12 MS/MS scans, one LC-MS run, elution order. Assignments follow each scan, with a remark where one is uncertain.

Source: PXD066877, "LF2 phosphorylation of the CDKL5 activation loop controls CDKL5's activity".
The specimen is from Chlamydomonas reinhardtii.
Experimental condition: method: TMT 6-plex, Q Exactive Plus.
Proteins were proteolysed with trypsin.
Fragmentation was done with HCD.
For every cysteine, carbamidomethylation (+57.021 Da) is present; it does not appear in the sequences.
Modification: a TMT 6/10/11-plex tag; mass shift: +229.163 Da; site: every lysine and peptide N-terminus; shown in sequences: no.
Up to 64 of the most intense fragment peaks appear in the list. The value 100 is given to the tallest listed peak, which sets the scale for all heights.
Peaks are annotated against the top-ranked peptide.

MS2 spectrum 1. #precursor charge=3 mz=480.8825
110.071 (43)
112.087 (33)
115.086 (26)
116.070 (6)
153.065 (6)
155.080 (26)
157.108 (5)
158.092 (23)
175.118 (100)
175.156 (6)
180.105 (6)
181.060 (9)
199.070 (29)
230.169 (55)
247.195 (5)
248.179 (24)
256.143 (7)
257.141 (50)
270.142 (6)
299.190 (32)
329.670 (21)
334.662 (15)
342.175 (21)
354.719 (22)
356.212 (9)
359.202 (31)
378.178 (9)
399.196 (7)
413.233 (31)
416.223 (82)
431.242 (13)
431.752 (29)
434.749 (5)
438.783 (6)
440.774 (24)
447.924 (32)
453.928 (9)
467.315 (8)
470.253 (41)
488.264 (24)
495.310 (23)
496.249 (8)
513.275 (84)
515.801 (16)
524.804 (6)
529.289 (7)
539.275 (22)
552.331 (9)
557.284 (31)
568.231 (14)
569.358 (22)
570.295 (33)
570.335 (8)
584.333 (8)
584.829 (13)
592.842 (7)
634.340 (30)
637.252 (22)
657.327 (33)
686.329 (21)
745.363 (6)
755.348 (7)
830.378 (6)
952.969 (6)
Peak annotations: 112.087 is immonium R-NH3; 155.080 is internal GP; 157.108 is y1-H2O; 158.092 is y1-NH3; 175.118 is y1; 180.105 is y3^2; 230.169 is whole tag; 257.141 is y5^2; 342.175 is y3-NH3; 356.212 is b2-H3PO4; 359.202 is y3; 399.196 is y4-NH3; 413.233 is b3-H3PO4; 416.223 is y4; 470.253 is b4-H3PO4; 496.249 is y5-NH3; 513.275 is y5; 557.284 is b5-H3PO4; 568.231 is b4; 570.295 is y6; 637.252 is b5-H2O; 657.327 is y7; 686.329 is b6-H3PO4; 830.378 is b8-H3PO4
Best candidate: GS(ph)GGSESGPGPSR - 95%

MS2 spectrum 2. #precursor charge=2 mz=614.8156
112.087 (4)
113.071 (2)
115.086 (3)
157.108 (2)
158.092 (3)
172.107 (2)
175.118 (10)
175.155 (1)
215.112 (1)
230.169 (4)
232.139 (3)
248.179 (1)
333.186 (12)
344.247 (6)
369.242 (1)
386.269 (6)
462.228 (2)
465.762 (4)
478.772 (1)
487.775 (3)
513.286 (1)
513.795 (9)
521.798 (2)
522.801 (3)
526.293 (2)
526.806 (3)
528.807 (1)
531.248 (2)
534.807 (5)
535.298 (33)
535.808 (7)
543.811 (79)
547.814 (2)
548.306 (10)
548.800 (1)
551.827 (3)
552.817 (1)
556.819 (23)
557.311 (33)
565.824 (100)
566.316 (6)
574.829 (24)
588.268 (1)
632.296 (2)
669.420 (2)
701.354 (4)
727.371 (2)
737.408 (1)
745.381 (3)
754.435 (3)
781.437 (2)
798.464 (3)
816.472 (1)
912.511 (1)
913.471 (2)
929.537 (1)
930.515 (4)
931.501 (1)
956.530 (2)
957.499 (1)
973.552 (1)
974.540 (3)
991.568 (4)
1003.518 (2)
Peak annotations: 112.087 is immonium R-NH3; 157.108 is y1-H2O; 158.092 is y1-NH3; 175.118 is y1; 215.112 is y2-NH3; 230.169 is whole tag; 232.139 is y2; 333.186 is y3; 386.269 is b1; 462.228 is y4; 478.772 is b7-H3PO4^2; 531.248 is y5-H3PO4; 565.824 is precursor-H3PO4^2; 632.296 is y6-H3PO4; 669.420 is b4-H3PO4; 745.381 is y7-H3PO4; 798.464 is b5-H3PO4; 956.530 is b7-H3PO4
Best candidate: RLTS(ph)ETGR - 90%; else RLT(ph)SETGR - 10%

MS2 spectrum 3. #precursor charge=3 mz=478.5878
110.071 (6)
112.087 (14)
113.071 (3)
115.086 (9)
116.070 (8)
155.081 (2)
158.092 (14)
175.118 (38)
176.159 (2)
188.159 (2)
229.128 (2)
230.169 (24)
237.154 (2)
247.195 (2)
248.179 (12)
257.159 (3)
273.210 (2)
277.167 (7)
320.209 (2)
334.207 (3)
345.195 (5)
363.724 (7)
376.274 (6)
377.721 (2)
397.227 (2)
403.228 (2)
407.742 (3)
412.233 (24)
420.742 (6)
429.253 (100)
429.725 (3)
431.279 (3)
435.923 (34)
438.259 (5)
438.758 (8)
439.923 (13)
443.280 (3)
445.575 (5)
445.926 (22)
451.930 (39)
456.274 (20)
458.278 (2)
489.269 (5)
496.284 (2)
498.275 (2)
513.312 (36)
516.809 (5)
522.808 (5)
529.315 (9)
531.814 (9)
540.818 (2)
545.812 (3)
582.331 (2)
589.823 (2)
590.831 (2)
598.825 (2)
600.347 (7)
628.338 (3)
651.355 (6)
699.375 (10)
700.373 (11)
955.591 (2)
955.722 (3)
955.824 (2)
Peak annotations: 112.087 is immonium R-NH3; 158.092 is y1-NH3; 175.118 is y1; 229.128 is y2-NH3; 230.169 is whole tag; 237.154 is b2^2; 257.159 is y5^2; 277.167 is b3-NH3^2; 334.207 is b4^2; 377.721 is b5^2; 412.233 is b6-H3PO4^2; 445.926 is precursor-H3PO4^3; 456.274 is b2-NH3; 489.269 is b8-H3PO4^2; 496.284 is y5-NH3; 513.312 is y5; 545.812 is b9-H3PO4^2; 582.331 is y6-H3PO4
Best candidate: SRPPSS(ph)PGIAR - 70%; else SRPPS(ph)SPGIAR - 25%

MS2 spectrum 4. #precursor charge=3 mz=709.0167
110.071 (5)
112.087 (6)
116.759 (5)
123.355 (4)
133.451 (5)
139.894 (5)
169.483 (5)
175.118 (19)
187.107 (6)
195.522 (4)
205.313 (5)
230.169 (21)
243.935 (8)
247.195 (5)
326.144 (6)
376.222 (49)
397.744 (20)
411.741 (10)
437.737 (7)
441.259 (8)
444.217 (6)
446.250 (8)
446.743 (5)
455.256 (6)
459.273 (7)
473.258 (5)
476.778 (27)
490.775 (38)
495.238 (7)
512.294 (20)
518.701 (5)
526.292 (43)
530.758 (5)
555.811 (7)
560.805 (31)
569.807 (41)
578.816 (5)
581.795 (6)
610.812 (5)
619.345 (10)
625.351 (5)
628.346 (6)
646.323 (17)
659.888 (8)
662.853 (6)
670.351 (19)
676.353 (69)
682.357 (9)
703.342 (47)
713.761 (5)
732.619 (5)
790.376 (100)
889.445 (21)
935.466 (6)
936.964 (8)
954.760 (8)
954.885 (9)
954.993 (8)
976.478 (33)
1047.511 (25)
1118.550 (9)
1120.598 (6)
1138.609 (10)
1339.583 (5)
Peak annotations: 112.087 is immonium R-NH3; 175.118 is y1; 187.107 is internal SV; 230.169 is whole tag; 376.222 is b5-H3PO4^2; 411.741 is b6-H3PO4^2; 444.217 is y4-NH3; 455.256 is b7-H3PO4^2; 490.775 is b8-H3PO4^2; 495.238 is b7-H2O^2; 526.292 is b9-H3PO4^2; 530.758 is b8-H2O^2; 569.807 is b10-H3PO4^2; 619.345 is b11-H3PO4^2; 646.323 is y7; 662.853 is b12-H3PO4^2; 676.353 is precursor-H3PO4^3; 703.342 is y8; 790.376 is y9; 889.445 is y10; 976.478 is y11; 1047.511 is y12; 1118.550 is y13; 1138.609 is b10-H3PO4
Best candidate: QRPAS(ph)ASAASVSGGGATGQR - 98%

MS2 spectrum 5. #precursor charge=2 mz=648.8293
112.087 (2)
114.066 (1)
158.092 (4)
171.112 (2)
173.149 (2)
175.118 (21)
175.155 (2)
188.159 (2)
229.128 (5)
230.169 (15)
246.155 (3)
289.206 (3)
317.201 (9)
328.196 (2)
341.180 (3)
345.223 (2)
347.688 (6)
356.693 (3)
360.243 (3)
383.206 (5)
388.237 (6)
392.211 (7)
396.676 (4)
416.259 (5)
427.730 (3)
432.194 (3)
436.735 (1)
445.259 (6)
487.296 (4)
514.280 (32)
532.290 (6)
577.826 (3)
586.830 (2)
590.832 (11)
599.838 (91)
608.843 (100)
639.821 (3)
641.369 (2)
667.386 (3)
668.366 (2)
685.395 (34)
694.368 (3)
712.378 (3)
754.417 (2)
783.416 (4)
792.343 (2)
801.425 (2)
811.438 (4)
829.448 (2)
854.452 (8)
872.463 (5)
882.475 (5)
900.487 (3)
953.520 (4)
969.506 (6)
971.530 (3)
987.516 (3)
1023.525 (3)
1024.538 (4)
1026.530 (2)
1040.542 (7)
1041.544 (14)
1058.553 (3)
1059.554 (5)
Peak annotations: 112.087 is immonium R-NH3; 158.092 is y1-NH3; 171.112 is internal AV; 175.118 is y1; 229.128 is y2-NH3; 230.169 is whole tag; 246.155 is y2; 289.206 is a1; 317.201 is b1; 328.196 is y3-NH3; 341.180 is internal PTAA; 345.223 is y3; 360.243 is a2; 388.237 is b2; 416.259 is y4; 445.259 is b3; 487.296 is y5; 514.280 is b4-H3PO4; 599.838 is precursor-H3PO4^2; 639.821 is precursor-H2O^2; 667.386 is y7-H2O; 668.366 is y7-NH3; 685.395 is y7; 712.378 is b6-H3PO4; 754.417 is y8-H3PO4; 783.416 is b7-H3PO4; 792.343 is b6-H2O; 811.438 is y9-H3PO4; 854.452 is b8-H3PO4; 882.475 is y10-H3PO4; 953.520 is b9-H3PO4
Best candidate: SAGS(ph)PTAAVAR - 99%

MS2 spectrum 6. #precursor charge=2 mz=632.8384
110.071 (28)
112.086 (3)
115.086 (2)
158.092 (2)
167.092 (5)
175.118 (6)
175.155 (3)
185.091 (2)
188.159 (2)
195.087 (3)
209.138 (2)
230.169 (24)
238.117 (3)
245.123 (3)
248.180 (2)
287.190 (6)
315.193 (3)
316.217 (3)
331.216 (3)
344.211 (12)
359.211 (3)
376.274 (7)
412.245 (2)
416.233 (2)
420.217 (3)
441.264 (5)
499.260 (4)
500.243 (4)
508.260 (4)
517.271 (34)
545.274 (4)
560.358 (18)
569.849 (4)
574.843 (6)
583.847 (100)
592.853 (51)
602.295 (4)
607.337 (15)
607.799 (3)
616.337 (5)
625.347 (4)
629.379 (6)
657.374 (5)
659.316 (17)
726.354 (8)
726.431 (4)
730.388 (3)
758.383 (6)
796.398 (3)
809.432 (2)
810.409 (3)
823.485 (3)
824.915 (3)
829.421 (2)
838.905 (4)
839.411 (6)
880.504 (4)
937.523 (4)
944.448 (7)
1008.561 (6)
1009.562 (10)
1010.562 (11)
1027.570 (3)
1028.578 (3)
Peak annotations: 230.169 is whole tag; 287.190 is b1; 315.193 is y4-H3PO4^2; 316.217 is a2; 344.211 is b2; 376.274 is y1; 412.245 is y6-H3PO4^2; 441.264 is b3; 560.358 is y3; 583.847 is precursor-H3PO4^2; 607.337 is b5-H3PO4; 629.379 is y4-H3PO4; 726.431 is y5-H3PO4; 823.485 is y6-H3PO4; 880.504 is y7-H3PO4
Best candidate: GGPPS(ph)PSK - 98%

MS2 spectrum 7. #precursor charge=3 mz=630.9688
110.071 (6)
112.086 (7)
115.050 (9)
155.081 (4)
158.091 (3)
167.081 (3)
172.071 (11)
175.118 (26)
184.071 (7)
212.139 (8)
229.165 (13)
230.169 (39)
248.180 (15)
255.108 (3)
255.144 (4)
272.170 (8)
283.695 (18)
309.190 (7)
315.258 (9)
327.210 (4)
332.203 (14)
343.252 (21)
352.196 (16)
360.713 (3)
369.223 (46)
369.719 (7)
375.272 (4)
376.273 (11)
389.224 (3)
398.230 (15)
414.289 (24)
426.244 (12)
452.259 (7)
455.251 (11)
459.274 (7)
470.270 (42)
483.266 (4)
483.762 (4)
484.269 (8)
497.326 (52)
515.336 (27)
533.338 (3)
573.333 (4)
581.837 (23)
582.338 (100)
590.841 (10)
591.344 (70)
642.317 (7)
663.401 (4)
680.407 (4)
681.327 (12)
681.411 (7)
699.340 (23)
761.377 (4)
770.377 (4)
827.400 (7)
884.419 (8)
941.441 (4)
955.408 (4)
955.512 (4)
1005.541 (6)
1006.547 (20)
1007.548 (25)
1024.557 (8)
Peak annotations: 112.086 is immonium R-NH3; 158.091 is y1-NH3; 172.071 is internal GGG; 175.118 is y1; 230.169 is whole tag; 255.144 is y2-NH3; 272.170 is y2; 315.258 is a1; 343.252 is b1; 352.196 is y3-NH3; 369.223 is y3; 414.289 is b2; 452.259 is y4-H2O; 470.270 is y4; 497.326 is b3-H2O; 515.336 is b3; 642.317 is y6; 681.327 is y7-H2O; 681.411 is b5-H3PO4; 699.340 is y7; 761.377 is b5-H2O; 770.377 is y8; 827.400 is y9; 884.419 is y10; 941.441 is y11
Best candidate: LATPS(ph)GGGGGGAGGDTPPR - 80%; else LAT(ph)PSGGGGGGAGGDTPPR - 15%

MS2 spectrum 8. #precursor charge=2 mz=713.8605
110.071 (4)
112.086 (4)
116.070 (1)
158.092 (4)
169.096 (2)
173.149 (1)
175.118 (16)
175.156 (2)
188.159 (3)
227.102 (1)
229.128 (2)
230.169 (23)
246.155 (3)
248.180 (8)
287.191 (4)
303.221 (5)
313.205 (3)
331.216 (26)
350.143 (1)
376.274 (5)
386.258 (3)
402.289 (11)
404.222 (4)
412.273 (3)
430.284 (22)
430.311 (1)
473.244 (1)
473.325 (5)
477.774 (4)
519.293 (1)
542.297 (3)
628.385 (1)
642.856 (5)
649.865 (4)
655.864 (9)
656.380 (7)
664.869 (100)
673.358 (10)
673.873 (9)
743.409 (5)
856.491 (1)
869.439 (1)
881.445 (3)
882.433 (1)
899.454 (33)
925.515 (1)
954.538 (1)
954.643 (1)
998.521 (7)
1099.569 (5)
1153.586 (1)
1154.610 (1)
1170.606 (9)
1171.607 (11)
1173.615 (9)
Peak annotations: 112.086 is immonium R-NH3; 158.092 is y1-NH3; 175.118 is y1; 227.102 is internal PE; 229.128 is y2-NH3; 230.169 is whole tag; 246.155 is y2; 303.221 is a1; 331.216 is b1; 402.289 is a2; 404.222 is y4; 412.273 is b2-H2O; 430.284 is b2; 473.244 is y5-H3PO4; 628.385 is a4; 656.380 is b4; 664.869 is precursor-H3PO4^2; 673.358 is y7-H3PO4; 743.409 is b5; 856.491 is b6; 899.454 is y9-H3PO4; 925.515 is b7-H3PO4; 998.521 is y10-H3PO4; 1154.610 is b10-H3PO4
Best candidate: TVPESLS(ph)GTAR - 98%

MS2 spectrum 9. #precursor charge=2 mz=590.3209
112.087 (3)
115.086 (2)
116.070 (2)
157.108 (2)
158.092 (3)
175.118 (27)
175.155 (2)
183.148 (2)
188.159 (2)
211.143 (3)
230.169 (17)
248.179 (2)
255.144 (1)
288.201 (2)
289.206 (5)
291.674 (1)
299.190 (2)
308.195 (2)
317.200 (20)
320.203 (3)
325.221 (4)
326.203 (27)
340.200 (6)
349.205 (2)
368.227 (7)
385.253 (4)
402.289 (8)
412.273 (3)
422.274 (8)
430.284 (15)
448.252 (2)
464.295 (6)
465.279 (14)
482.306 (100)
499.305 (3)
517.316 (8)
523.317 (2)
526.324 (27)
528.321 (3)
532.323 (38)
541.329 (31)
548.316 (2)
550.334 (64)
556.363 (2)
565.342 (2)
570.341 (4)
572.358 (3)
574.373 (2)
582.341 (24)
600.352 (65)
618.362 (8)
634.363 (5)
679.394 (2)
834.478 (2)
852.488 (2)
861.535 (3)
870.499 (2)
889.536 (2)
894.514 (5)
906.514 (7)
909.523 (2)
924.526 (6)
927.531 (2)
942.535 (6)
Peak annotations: 112.087 is immonium R-NH3; 157.108 is y1-H2O; 158.092 is y1-NH3; 175.118 is y1; 183.148 is internal PL-CO; 211.143 is internal PL; 230.169 is whole tag; 288.201 is y2; 289.206 is a1; 308.195 is internal PPL; 317.200 is b1; 368.227 is y3-NH3; 385.253 is y3; 402.289 is a2; 412.273 is b2-H2O; 430.284 is b2; 464.295 is y4-H2O; 465.279 is y4-NH3; 482.306 is y4; 499.305 is b3-H2O; 517.316 is b3; 541.329 is precursor-H3PO4^2; 565.342 is y5-H3PO4; 600.352 is b4-H3PO4
Best candidate: SIST(ph)PPLR - 99%

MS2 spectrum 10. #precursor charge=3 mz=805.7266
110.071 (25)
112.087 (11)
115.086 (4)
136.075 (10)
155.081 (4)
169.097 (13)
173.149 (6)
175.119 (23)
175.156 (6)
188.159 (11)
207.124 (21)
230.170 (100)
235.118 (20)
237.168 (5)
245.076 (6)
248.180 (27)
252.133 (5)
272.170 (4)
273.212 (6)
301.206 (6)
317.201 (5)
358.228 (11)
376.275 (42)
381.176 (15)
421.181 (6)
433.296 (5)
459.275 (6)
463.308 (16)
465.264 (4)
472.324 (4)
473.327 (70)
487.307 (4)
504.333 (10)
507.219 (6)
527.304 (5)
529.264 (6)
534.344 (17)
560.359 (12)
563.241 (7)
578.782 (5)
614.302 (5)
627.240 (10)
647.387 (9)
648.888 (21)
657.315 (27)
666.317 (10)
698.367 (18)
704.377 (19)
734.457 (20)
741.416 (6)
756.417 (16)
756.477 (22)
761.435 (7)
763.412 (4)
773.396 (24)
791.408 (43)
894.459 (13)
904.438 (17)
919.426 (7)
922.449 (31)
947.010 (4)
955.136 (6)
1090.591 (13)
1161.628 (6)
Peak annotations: 110.071 is immonium H; 230.170 is whole tag; 317.201 is b1; 376.275 is y1; 421.181 is internal PHAD; 463.308 is y2; 534.344 is y3; 578.782 is b9^2; 614.302 is b10^2; 698.367 is y12-H3PO4^2; 704.377 is b5; 734.457 is y5; 763.412 is a6; 773.396 is b6-H2O; 791.408 is b6; 894.459 is a7; 904.438 is b7-H2O; 922.449 is b7; 1090.591 is y9-H3PO4; 1161.628 is y10-H3PO4
Best candidate: SQSTASMPHADS(ph)TASLASK - 55%; else SQSTASMPHADST(ph)ASLASK - 40%

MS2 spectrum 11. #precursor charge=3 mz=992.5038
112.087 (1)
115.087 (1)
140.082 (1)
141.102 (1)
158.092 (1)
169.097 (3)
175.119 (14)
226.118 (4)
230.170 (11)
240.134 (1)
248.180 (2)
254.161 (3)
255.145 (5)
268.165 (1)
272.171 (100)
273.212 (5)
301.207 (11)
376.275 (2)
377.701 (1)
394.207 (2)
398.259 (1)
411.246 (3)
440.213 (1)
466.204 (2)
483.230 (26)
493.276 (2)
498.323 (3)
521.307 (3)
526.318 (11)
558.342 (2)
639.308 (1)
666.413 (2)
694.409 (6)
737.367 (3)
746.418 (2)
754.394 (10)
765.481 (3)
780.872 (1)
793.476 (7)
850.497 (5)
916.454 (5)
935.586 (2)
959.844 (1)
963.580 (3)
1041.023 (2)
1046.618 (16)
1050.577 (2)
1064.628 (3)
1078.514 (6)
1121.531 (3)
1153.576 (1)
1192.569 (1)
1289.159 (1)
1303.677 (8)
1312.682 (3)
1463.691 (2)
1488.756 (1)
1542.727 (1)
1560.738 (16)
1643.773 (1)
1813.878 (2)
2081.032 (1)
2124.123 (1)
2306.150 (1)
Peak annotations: 112.087 is immonium R-NH3; 141.102 is internal PA-CO; 158.092 is y1-NH3; 169.097 is internal PA; 175.119 is y1; 226.118 is internal PQ; 230.170 is whole tag; 240.134 is internal APA; 254.161 is y2-H2O; 255.145 is y2-NH3; 268.165 is internal PAV; 272.171 is y2; 273.212 is a1; 301.207 is b1; 377.701 is y6^2; 394.207 is internal PQPA; 398.259 is b2; 440.213 is internal PPSSA; 483.230 is internal DPNR; 493.276 is internal PQPAV; 498.323 is a3; 526.318 is b3; 666.413 is a5; 694.409 is b5; 737.367 is y6-NH3; 754.394 is y6; 765.481 is a6; 793.476 is b6; 850.497 is b7; 916.454 is y19^2; 935.586 is a8; 959.844 is precursor-H3PO4^3; 963.580 is b8; 1046.618 is b9-H3PO4; 1153.576 is y11; 1289.159 is y27-H3PO4^2; 1303.677 is b26-H3PO4^2; 1813.878 is y19-H2O; 2124.123 is b22-H3PO4
Best candidate: APQPAVGLT(ph)PPSSAPAAAAAADPNRDPR - 70%; else APQPAVGLTPPSS(ph)APAAAAAADPNRDPR - 10%; else APQPAVGLTPPS(ph)SAPAAAAAADPNRDPR - 10%

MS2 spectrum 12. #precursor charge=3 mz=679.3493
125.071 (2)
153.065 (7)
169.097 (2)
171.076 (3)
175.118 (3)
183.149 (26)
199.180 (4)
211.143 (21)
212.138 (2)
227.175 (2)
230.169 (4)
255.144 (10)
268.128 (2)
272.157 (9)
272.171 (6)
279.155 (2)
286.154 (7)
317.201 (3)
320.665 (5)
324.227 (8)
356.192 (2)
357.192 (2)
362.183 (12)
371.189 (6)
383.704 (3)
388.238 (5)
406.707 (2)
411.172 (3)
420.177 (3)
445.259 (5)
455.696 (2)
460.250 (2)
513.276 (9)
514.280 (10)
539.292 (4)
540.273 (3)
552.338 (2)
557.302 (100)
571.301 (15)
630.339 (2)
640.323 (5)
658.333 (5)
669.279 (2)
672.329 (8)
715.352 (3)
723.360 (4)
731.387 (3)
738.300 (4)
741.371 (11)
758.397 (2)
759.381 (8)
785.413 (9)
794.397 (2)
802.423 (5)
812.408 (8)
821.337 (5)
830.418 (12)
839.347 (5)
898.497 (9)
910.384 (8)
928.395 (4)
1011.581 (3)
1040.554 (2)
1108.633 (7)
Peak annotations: 169.097 is internal AP; 175.118 is y1; 183.149 is internal PL-CO; 199.180 is internal LL-CO; 211.143 is internal PL; 227.175 is internal LL; 230.169 is whole tag; 255.144 is y2-NH3; 272.171 is y2; 279.155 is y5^2; 317.201 is b1; 324.227 is internal PLL; 356.192 is y3-NH3; 388.238 is b2; 445.259 is b3; 460.250 is y4; 514.280 is b4-H3PO4; 539.292 is y5-H2O; 540.273 is y5-NH3; 552.338 is internal PLLID; 557.302 is y5; 571.301 is b5-H3PO4; 658.333 is b6-H3PO4; 669.279 is b5; 672.329 is y6; 738.300 is b6-H2O; 759.381 is b7-H3PO4; 785.413 is y7; 830.418 is b8-H3PO4; 839.347 is b7-H2O; 898.497 is y8; 910.384 is b8-H2O; 928.395 is b8; 1011.581 is y9; 1040.554 is b10-H3PO4; 1108.633 is y10
Best candidate: SAGS(ph)GSTAPLLIDPSTPR - 99%